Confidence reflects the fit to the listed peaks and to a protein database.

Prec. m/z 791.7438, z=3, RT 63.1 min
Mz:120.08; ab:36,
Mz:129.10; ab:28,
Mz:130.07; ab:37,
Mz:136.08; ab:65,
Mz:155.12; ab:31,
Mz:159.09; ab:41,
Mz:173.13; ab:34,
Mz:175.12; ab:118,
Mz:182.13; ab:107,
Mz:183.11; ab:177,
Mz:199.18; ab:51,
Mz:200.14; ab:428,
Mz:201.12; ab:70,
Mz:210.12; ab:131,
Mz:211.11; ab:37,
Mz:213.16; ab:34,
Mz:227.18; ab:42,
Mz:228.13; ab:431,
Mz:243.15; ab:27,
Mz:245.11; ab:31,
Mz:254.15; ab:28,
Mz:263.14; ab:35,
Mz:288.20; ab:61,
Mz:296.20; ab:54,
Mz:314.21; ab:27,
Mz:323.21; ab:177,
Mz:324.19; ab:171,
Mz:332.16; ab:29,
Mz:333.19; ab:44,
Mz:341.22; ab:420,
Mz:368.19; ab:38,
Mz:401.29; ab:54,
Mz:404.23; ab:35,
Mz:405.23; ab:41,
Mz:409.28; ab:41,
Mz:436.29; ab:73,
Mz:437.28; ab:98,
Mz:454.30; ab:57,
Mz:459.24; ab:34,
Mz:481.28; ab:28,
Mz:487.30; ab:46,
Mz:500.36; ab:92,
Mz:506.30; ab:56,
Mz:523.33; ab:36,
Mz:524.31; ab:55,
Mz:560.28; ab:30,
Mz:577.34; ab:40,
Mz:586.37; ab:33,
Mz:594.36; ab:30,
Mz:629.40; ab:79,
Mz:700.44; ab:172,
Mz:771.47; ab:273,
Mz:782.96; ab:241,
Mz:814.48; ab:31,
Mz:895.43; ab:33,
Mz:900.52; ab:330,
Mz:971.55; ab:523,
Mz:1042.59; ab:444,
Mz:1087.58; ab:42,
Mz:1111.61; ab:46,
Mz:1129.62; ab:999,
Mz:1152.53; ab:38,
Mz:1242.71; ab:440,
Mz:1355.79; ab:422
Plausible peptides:
- (+26)-MLPTIIADNAGYDSADLVAQLR, probability 0.30
- other, probability 0.70
Measured neutral mass: 2372.210 Da
Peak labels: a1 130.07; immonium Y 136.08; y1 175.12; a2 243.15; y2 288.20; y4 487.30; y5 586.37; y7 814.48; y10 1087.58

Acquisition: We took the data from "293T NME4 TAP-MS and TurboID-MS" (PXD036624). organism=Homo sapiens. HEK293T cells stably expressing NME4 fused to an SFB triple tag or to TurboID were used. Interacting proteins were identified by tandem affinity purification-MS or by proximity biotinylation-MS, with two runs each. The sample: strain: HEK293T; material: cells; treatment: bait: NME4. Proteolytic enzyme: trypsin. Setup: Q Exactive HF, HCD.